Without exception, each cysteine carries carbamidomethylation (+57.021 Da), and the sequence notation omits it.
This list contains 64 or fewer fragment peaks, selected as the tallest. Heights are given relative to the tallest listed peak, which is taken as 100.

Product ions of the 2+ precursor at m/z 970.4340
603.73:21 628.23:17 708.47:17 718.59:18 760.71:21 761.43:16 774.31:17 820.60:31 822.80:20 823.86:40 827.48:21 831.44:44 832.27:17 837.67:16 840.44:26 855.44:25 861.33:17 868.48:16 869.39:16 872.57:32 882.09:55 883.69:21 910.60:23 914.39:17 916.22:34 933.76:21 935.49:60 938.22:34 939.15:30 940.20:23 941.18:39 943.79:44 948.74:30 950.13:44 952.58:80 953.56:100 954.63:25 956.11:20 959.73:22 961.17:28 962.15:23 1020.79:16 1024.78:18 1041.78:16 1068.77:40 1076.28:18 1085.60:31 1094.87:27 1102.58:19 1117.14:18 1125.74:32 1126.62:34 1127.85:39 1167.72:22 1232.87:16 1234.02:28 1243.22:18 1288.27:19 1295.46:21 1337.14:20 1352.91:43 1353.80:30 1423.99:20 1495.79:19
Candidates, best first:
1. NFLAAAGQVNMDAEM(+15.99)EGR (0.80)
2. NFLAAAGQVNM(+15.99)DAEMEGR (0.10)
The site of the modification is ambiguous.
Matched peaks for the first candidate: 708.47 is y6, 1068.77 is y9, 1167.72 is y10, 1352.91 is y12, 1423.99 is y13, 872.57 is b9, 1232.87 is b12, 1353.80 is y12 iso1

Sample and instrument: Species: Selaginella moellendorffii. Sample conditions: run type: fraction series; material: green tissue; extract: native protein extract, size exclusion chromatography; fraction: SEC fraction 30. The proteins were cleaved with trypsin. Data were collected on Orbitrap Fusion Lumos. MS2 resolution: low (0.5 m/z tolerance).